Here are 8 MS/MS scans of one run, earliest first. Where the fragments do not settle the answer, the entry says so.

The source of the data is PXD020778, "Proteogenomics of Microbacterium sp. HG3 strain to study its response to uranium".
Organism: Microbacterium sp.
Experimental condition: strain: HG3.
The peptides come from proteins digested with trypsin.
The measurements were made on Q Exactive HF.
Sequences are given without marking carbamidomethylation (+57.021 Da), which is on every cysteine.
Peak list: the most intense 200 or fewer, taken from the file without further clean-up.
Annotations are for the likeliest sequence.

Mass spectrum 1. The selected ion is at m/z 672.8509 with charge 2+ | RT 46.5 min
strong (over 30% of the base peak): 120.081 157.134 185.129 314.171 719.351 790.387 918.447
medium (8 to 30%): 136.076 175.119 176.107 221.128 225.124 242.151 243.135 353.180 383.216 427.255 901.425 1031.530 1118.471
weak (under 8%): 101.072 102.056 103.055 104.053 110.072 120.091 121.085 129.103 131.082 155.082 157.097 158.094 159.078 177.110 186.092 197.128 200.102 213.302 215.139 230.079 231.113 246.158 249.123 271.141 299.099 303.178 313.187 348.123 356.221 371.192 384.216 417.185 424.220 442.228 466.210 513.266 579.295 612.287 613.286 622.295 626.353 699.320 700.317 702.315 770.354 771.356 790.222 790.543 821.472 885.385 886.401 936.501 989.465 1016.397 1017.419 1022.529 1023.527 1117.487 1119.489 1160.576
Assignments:
- y1 +R, 175.119
- y2 +Q, 303.178
- y3 +M(diox), 466.210
- y5 +GV, 622.295
- y6 +P, 719.351
- y7 +A, 790.387
- y8 +Q, 918.447
- y9 +L, 1031.530
- y10 +E, 1160.576
- b2 +AL, 185.129
- b3 +E, 314.171
- b4 +L, 427.255
- b6 +QA, 626.353
- y1-NH3, 158.094
- y8-NH3, 901.425
- a2, 157.134
- int(GV-CO), 129.103
- int(PG), 155.082
- int(GV), 157.097
- int(QA), 200.102
- int(LE-CO), 215.139
- int(LE-H2O), 225.124
- int(LQ), 242.151
- int(LE), 243.135
- int(LQA), 313.187
- int(ELQ-H2O), 353.180
- int(LEL), 356.221
- int(ELQ), 371.192
- int(ELQA), 442.228
- Imm-Q, 101.072
- Imm-E, 102.056
- Imm-M, 104.053
Possible sequences:
* ALELQAPGVM(diox)QR	probable, 90%

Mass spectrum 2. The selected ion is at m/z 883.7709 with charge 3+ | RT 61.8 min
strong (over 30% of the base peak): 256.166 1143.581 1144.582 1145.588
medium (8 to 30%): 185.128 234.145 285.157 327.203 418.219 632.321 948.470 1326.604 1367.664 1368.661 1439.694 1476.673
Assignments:
- y3 +GWR, 418.219
- y5 +VD, 632.321
- y10, 1143.581
- b13, 1367.664
- y10 isotope, 1144.582
- y10 2nd isotope, 1145.588
- b13 isotope, 1368.661
Possible sequences:
* SDRVHVTATDLDGHPVSIDVDGWR via the M+2 peak	uncertain, 60%
* none of these	uncertain, 40%

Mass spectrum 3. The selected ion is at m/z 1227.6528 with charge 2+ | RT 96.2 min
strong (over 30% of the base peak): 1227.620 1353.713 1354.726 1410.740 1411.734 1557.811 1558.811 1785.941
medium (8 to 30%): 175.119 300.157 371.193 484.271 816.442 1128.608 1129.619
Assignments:
- y1 +R, 175.119
- y9, 816.442
- y13, 1128.608
- y15 +PQ, 1353.713
- y16 +G, 1410.740
- y17 +F, 1557.811
- b3 +ADL, 300.157
- b5 +LA, 484.271
- y13 isotope, 1129.619
- y15 isotope, 1354.726
- y16 isotope, 1411.734
- y17 isotope, 1558.811
Possible sequences:
* ADLLAANGGIFGPQGAAIAANAASGVR via the M+1 peak	favoured, 80%
* ADLLAAN(deam)GGIFGPQGAAIAANAASGVR	outside chance, 5%
Either deamidation, or the instrument picked a heavier isotope.

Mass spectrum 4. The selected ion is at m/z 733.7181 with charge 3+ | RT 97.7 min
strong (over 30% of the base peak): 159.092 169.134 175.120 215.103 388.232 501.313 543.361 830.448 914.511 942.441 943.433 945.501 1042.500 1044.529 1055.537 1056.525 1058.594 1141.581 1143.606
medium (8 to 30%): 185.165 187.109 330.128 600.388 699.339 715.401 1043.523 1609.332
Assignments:
- y1 +R, 175.120
- y4 +AAA, 388.232
- y5 +I, 501.313
- y6 +V, 600.388
- y7 +D, 715.401
- y8 +D, 830.448
- y10 +DV, 1044.529
- y11 +V, 1143.606
- b6, 699.339
- b8 +WG, 942.441
- b9 +I, 1055.537
- int(VD-CO), 187.109
- int(VD), 215.103
- int(DVD), 330.128
- Imm-W, 159.092
Possible sequences:
* ERLDGQWGIVDVDDVIAAAR via the M+1 peak	secure, 99%

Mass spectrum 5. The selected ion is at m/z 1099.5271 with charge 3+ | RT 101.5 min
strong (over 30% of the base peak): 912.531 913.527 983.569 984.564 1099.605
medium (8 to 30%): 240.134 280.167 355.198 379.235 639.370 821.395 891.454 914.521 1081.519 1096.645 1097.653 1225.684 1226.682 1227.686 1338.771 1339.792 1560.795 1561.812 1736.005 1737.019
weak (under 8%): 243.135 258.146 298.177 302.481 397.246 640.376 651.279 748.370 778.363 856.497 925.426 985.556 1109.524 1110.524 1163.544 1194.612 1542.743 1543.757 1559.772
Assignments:
- y7, 925.426
- y9 +GV, 1081.519
- y10 +L, 1194.612
- y13 +GYQ, 1542.743
- b3 +VGT, 258.146
- b8, 778.363
- b9 +I, 891.454
- b3-H2O, 240.134
- y13 isotope, 1543.757
Possible sequences:
* VGTFGGMQIPSVAVFM(ox)DGYQLGVEKYNEDK via the M+1 peak	uncertain, 55%
* none of these	uncertain, 45%

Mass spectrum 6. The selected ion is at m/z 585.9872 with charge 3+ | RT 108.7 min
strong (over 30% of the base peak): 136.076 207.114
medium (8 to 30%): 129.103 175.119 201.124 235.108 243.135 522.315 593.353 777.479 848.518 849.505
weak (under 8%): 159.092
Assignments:
- y1 +R, 175.119
- y4 +PLH, 522.315
- y5 +A, 593.353
- y7 +AL, 777.479
- y8 +A, 848.518
- b2 +AY, 235.108
- a2, 207.114
- int(IE), 243.135
- Imm-Y, 136.076
- Imm-W, 159.092
Possible sequences:
* AYIELWMAALAPLHR via the M+1 peak	probable, 90%

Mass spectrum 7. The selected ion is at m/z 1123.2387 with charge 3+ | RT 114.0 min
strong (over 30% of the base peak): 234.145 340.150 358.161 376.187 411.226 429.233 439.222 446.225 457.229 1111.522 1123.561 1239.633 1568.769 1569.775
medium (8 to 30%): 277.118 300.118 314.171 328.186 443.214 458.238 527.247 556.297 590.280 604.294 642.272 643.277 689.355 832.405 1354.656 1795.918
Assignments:
- y2 +SK, 234.145
- y4 +PD, 446.225
- y9, 1111.522
- y10 +K, 1239.633
- y11 +D, 1354.656
- y13 +TL, 1568.769
- b3 +EID, 358.161
- b4 +V, 457.229
- b5 +V, 556.297
- b7 +EF, 832.405
- b3-H2O, 340.150
- b4-H2O, 439.222
- a4, 429.233
- int(EF), 277.118
- int(PSD), 300.118
- int(DVV), 314.171
- int(IDV), 328.186
- int(VEF), 376.187
- int(DVVE), 443.214
- int(PSDQV), 527.247
- int(PSDQVD), 642.272
- int(PSDQVD) isotope, 643.277
- y13 isotope, 1569.775
Possible sequences:
* EIDVVEFVPSDQVDLLTLDKPYYLEPDSK via the M+1 peak	probable, 90%

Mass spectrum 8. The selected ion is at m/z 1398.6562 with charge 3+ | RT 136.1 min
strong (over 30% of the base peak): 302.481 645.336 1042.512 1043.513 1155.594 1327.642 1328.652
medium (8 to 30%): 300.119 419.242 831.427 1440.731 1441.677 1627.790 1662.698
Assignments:
- y3 +PFR, 419.242
- y5 +PE, 645.336
- y9, 1042.512
- y10 +L, 1155.594
- y12 +GD, 1327.642
- y13 +L, 1440.731
- int(PDS), 300.119
- y9 isotope, 1043.513
- y12 isotope, 1328.652
Possible sequences:
* ADPADFEANPEKYDVPDSVVGFMAGELGDLPGGWPEPFR via the M+2 peak	uncertain, 55%
* none of these	uncertain, 45%